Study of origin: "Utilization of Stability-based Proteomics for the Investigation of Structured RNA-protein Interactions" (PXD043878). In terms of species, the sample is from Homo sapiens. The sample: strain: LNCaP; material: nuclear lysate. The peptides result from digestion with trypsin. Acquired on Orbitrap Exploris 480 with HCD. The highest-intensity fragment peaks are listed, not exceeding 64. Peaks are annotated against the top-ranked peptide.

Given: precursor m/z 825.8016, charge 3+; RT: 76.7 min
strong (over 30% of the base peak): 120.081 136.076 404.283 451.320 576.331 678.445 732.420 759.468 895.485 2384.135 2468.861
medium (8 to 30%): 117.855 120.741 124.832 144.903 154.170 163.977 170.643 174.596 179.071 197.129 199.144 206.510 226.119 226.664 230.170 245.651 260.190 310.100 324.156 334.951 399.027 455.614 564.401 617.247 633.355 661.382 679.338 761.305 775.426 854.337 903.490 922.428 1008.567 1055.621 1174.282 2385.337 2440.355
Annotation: 451.32 [y1 +K[+304.2071]]; 564.40 [y2 +I]; 678.45 [y3 +N]; 404.28 [b1 +[+304.2071]-V]; 576.33 [b3 +GD]; 633.36 [b4 +G]; 732.42 [b5 +V]; 895.49 [b6 +Y]; 1008.57 [b7 +L]; 1055.62 [y6-H2O]; 324.16 [PPE internal]; 120.08 [immonium F]; 136.08 [immonium Y]
Top hit: [+304.2071]-VGDGVYLPPEAFTFNIK[+304.2071] 0.99
Mods: a TMTpro tag on the N-terminus and a TMTpro tag on K17
Formula: C105[13C]14H181N21[15N]4O31
Calculated mass: 2474.3706 Da
Precursor mass error: +5.0 ppm
Protein: DNA (cytosine-5)-methyltransferase 1 (DNMT1, P26358)
Location: 935-951
Species: Homo sapiens
Observed mass: 2474.383 Da